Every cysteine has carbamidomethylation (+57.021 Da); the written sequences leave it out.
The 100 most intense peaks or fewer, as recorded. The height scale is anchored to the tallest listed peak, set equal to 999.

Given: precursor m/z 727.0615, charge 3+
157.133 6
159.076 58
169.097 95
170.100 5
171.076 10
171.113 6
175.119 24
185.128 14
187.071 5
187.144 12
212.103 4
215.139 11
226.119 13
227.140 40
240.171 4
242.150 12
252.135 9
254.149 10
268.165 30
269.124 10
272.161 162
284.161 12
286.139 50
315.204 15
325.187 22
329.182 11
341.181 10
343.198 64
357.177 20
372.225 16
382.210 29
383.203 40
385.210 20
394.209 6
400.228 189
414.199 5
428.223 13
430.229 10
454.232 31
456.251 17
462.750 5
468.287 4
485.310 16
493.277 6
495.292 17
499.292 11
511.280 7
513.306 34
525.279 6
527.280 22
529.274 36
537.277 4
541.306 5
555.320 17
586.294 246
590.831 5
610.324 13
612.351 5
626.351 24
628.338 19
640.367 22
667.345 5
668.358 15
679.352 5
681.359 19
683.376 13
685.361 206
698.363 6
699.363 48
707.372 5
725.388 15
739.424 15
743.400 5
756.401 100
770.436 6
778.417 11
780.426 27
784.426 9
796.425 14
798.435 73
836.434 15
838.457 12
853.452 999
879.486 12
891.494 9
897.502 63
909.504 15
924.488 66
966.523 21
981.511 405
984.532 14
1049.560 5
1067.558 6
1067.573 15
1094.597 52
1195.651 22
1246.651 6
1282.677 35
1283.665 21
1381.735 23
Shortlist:
* SALAGIDAVVSTLGAPAVGEPQR: 0.99
Formula: C94H159N27O32 | Bonds covered: 19 of 22 | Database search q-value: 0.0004 | Measured neutral mass: 2178.163 Da | Order not fixed by the main ion series: S1-A2, G5-I6, P21-Q22
Matched peaks: {"853.452": "y8", "981.511": "y10", "586.294": "y5", "685.361": "y6", "400.228": "y3", "272.161": "b3", "756.401": "y7", "169.097": "internal AP", "798.435": "b9", "924.488": "y9", "343.198": "b4", "897.502": "b10", "159.076": "b2", "1094.597": "y11", "286.139": "internal GID", "699.363": "b8", "383.203": "y3-NH3", "529.274": "y4", "1282.677": "y13", "513.306": "b6", "454.232": "y9-NH3++", "268.165": "internal PAV", "382.210": "b5-H2O", "780.426": "b9-H2O", "175.119": "y1", "1381.735": "y14", "1195.651": "y12", "325.187": "b4-H2O", "966.523": "b11-H2O", "385.210": "internal DAVV", "357.177": "internal AGID", "681.359": "b8-H2O", "628.338": "b7", "495.292": "b6-H2O", "485.310": "a6", "315.204": "a4", "836.434": "y8-NH3", "1067.573": "b12-H2O", "984.532": "b11", "185.128": "internal AL", "610.324": "b7-H2O", "226.119": "internal PQ", "187.144": "internal TL-CO", "879.486": "b10-H2O", "242.150": "internal LAG", "215.139": "internal TL", "254.149": "b3-H2O", "171.113": "internal GI", "157.133": "internal AL-CO", "770.436": "a9", "462.750": "y9++", "667.345": "y6-H2O", "170.100": "internal AP isotope", "187.071": "internal DA"}

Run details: The sample is from Verticillium dahliae JR2. Experimental condition: strain: JR2; material: mycelium; medium: simulated xylem medium; time: 2 days; extract: GFP pull-down eluate. Proteins were cut into peptides with trypsin. Instrument: Q Exactive HF. Peaks come from MaxQuant's processed lists, in which most multiply charged fragments are given as 1+.